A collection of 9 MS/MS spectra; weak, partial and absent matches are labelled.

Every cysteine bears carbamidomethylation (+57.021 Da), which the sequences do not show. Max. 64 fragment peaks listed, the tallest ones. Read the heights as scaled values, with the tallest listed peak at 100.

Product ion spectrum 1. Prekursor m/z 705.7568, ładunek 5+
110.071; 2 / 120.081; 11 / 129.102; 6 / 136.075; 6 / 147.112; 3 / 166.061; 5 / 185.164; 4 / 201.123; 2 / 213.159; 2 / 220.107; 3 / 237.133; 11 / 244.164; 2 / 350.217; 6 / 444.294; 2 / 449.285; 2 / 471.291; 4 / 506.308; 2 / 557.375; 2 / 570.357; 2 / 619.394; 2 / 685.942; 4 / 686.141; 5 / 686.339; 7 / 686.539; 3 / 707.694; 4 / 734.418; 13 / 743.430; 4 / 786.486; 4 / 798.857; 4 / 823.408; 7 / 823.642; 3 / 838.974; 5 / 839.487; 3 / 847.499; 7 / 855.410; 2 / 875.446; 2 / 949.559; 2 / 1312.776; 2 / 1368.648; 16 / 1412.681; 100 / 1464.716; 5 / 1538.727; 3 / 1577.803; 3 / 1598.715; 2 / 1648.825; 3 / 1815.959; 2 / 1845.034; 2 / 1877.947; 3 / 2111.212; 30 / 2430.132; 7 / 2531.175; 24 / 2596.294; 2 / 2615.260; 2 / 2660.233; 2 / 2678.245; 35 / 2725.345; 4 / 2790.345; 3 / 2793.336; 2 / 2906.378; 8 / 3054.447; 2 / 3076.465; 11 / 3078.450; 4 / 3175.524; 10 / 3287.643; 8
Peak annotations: no assignments
Top hit: no peptide assigned

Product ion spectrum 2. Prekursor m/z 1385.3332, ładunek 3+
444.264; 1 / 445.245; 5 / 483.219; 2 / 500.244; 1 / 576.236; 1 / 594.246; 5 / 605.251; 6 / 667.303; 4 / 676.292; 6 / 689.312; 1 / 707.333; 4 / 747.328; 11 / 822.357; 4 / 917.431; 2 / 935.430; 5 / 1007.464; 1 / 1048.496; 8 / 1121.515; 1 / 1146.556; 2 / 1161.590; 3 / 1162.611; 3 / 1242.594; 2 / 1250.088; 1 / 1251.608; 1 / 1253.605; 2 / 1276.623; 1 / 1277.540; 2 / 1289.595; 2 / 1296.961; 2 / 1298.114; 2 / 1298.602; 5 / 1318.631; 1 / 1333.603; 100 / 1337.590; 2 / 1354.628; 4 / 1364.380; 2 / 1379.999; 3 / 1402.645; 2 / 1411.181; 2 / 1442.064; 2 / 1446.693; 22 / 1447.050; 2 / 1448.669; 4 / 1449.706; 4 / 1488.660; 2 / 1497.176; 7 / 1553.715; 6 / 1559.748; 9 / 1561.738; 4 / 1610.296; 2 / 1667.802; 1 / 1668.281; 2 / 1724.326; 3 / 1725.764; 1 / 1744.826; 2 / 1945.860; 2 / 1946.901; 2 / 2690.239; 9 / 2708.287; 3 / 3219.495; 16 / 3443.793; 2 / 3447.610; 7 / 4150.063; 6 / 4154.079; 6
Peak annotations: no assignments
Top hit: no peptide assigned

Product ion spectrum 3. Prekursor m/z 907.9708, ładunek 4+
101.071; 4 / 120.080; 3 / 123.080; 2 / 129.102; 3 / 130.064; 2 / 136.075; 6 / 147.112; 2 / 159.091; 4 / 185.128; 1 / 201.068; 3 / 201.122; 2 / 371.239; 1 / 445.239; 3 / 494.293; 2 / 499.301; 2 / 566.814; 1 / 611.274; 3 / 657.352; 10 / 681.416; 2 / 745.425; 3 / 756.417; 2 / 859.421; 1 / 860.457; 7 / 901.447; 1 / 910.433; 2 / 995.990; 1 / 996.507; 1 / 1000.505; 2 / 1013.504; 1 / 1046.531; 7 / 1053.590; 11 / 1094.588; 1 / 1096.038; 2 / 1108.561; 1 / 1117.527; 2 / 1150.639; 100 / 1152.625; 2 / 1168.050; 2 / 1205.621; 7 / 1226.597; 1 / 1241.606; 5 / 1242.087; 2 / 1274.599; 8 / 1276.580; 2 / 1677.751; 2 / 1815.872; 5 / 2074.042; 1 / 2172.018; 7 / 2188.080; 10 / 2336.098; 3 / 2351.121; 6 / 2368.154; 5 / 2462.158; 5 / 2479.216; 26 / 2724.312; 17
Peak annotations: no assignments
Top hit: no reliable match

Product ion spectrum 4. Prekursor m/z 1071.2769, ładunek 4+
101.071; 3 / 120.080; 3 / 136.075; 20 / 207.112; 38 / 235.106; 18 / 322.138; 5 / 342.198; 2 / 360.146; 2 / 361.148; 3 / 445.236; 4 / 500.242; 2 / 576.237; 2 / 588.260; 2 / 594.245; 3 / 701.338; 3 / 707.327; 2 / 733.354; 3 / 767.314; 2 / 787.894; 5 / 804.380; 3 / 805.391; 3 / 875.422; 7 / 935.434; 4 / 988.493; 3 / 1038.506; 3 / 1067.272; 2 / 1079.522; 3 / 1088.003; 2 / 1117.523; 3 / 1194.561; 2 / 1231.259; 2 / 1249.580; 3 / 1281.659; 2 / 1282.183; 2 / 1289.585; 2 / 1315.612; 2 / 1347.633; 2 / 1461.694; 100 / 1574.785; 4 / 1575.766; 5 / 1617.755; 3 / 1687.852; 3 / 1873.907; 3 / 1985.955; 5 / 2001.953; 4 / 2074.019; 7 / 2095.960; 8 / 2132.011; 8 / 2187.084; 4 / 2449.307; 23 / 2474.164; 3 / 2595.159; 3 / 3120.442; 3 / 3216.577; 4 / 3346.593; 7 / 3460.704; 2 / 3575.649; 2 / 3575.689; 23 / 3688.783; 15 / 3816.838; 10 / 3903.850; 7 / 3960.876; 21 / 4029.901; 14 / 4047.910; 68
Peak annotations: 101.071 (imm Q), 120.080 (imm F), 136.075 (imm Y), 207.112 (a2), 235.106 (b2), 322.138 (b3), 342.198 (int. IDI), 360.146 (int. SGSQ), 361.148 (b4-H2O), 576.237 (b6-H2O), 594.245 (b6), 707.327 (b7), 733.354 (y5), 787.894 (y13^2+), 804.380 (y6), 875.422 (y7), 935.434 (b9), 988.493 (y8), 1289.585 (b24-NH3^2+), 1347.633 (y11-NH3), 1461.694 (b14), 1574.785 (y13), 1617.755 (y28^2+), 1687.852 (y14), 2074.019 (y18), 2095.960 (b19), 2187.084 (y19), 2595.159 (b24), 3216.577 (y28-H2O), 3460.704 (y30), 3575.689 (y31), 3688.783 (y32), 3816.838 (y33), 3903.850 (y34), 3960.876 (y35), 4029.901 (y36-H2O), 4047.910 (y36)
Top hit: AYSGSQIDILIDQGKDDEFLSNGQLLPDNFIAACTEK(cr)K
ID confidence: low, 40%
Next best: none of these, low, 60%

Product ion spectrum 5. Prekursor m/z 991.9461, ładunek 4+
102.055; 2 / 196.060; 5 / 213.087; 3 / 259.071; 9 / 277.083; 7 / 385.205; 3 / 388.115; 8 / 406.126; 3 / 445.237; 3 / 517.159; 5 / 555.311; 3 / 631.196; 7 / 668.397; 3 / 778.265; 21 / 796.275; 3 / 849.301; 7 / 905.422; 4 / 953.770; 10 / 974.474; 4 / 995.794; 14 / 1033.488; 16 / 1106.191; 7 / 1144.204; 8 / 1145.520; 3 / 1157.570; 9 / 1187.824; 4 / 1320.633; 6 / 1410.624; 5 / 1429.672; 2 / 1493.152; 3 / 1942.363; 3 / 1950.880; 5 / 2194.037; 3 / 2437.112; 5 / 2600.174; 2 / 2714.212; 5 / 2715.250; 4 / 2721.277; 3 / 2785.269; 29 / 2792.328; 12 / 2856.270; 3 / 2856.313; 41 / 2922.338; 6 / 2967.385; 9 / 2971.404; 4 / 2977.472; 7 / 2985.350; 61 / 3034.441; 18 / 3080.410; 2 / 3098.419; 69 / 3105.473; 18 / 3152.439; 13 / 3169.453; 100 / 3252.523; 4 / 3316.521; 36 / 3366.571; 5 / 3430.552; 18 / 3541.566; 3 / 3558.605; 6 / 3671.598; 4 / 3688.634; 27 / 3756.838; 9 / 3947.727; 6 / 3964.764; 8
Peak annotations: 102.055 (a1), 213.087 (b2-CH4SO), 259.071 (b2-H2O), 277.083 (b2), 385.205 (int. ALEA), 388.115 (b3-H2O), 406.126 (b3), 517.159 (b4-H2O), 631.196 (b5-H2O), 778.265 (b6-H2O), 796.275 (b6), 849.301 (b7-H2O), 905.422 (y22^3+), 995.794 (y25^3+), 1033.488 (y26^3+), 1106.191 (y28^3+), 1144.204 (y29^3+), 1410.624 (y11), 1493.152 (y25^2+), 2194.037 (y18), 2437.112 (y20), 2600.174 (y21), 2714.212 (y22), 2785.269 (y23), 2856.313 (y24), 2967.385 (y25-H2O), 2985.350 (y25), 3080.410 (y26-H2O), 3098.419 (y26), 3152.439 (y27-NH3), 3169.453 (y27), 3316.521 (y28), 3430.552 (y29), 3541.566 (y30-H2O), 3671.598 (y31-NH3), 3688.634 (y31)
Top hit: EM(ox)EENFALEAANYQDTIGRLQDEIQNM(diox)KEEMAR
ID confidence: very low, 20%
Next best: EM(ox)EENFALEAANYQDTIGRLQDEIQNMKEEM(diox)AR, very low, 15%; none of these, moderate, 65%

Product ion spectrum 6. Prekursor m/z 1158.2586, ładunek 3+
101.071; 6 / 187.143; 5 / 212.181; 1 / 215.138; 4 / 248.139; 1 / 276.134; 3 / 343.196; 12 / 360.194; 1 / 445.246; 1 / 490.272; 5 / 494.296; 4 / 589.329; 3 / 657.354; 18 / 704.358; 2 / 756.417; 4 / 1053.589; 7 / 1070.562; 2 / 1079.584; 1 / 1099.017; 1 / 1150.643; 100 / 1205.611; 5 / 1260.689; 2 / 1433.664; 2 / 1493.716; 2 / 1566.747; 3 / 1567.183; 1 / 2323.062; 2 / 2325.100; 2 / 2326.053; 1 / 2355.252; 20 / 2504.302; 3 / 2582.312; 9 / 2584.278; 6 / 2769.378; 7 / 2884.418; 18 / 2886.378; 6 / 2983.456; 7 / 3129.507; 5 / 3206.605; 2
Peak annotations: no assignments
Top hit: no peptide assigned

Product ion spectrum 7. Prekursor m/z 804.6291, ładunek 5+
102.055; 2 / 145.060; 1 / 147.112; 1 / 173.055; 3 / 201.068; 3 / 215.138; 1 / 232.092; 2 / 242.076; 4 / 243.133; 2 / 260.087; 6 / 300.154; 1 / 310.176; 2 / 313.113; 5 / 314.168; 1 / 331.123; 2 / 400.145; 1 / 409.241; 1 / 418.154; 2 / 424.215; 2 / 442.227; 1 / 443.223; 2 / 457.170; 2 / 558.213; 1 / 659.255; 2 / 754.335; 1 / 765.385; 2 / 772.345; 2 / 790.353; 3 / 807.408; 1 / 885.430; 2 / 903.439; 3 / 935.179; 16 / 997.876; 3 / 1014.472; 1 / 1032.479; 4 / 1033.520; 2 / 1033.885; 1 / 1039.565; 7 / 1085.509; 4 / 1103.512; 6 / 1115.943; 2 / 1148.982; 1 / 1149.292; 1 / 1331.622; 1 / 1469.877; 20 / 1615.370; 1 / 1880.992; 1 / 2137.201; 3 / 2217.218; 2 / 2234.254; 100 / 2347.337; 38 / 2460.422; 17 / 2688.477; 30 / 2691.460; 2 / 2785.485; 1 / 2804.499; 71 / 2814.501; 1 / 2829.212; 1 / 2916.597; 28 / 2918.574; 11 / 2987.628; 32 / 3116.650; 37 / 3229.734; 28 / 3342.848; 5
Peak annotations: no assignments
Top hit: none found

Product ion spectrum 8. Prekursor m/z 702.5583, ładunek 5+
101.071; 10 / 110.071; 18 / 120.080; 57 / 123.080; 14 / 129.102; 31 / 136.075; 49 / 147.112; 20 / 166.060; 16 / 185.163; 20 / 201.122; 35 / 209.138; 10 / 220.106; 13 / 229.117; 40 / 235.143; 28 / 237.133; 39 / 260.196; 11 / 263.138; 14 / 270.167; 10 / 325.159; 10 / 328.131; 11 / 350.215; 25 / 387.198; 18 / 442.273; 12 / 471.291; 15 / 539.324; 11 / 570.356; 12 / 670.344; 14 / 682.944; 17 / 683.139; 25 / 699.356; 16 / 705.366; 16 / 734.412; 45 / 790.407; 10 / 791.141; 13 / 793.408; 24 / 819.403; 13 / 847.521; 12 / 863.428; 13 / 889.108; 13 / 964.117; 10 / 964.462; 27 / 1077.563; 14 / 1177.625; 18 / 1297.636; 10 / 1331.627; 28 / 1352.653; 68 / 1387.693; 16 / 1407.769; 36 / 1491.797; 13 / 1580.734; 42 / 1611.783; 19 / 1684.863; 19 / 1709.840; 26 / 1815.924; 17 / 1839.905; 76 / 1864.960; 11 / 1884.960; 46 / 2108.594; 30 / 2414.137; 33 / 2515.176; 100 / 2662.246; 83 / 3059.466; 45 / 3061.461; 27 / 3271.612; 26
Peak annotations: 110.071 (imm H), 120.080 (imm F), 129.102 (y1-H2O), 136.075 (imm Y), 147.112 (y1), 209.138 (a2), 237.133 (b2), 260.196 (y2), 350.215 (b3), 471.291 (y4), 570.356 (y5), 734.412 (b7), 964.117 (y24^3+), 1331.627 (y22^2+), 1352.653 (y12), 2414.137 (y20), 2515.176 (y21), 2662.246 (y22)
Top hit: VHLVGIDIFTGK(cr)KYEDICPSTHNMDVPNIK
ID confidence: very low, 20%
Next best: VHLVGIDIFTGKK(cr)YEDICPSTHNMDVPNIK, very low, 15%; none of these, moderate, 65%

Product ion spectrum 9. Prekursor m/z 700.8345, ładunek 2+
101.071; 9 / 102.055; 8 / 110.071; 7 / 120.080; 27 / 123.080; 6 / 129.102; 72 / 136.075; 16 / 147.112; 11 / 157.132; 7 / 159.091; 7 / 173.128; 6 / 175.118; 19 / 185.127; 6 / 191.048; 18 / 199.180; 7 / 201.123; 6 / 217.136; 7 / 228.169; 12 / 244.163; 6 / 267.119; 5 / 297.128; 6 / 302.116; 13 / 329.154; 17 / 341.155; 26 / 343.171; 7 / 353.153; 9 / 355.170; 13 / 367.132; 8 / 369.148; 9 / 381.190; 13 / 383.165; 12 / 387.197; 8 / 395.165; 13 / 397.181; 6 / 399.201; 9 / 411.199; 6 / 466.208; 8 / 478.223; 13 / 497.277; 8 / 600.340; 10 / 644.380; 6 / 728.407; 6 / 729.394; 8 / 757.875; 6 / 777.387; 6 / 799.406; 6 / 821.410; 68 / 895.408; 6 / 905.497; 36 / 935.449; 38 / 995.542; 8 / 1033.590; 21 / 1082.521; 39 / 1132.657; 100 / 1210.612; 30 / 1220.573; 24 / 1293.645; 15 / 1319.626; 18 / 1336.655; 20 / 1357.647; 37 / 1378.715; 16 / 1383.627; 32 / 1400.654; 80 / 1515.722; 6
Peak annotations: 120.080 (imm F), 175.118 (y1), 191.048 (b1), 302.116 (b2-NH3), 466.208 (b3), 478.223 (y4), 821.410 (y7), 935.449 (y8), 1082.521 (y9), 1210.612 (y10), 1400.654 (p)
Top hit: (carb)-M(ox)KFNPFVTSDR
ID confidence: high, 90%

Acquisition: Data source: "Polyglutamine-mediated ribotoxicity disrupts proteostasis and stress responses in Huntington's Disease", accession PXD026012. Species listed for the study: Homo sapiens and Mus musculus. The study asks how polyglutamine-expanded huntingtin disrupts translation, leading to ribosome pausing, collisions and eIF5A depletion in Huntington's disease models. Proteomics was done on isolated polysomes, including RNase-digested polysomes, and on detergent-resistant aggregate fractions from HD mouse brain and cultured cells. Digestion: trypsin. Peaks come from MaxQuant's processed lists, in which most multiply charged fragments are given as 1+.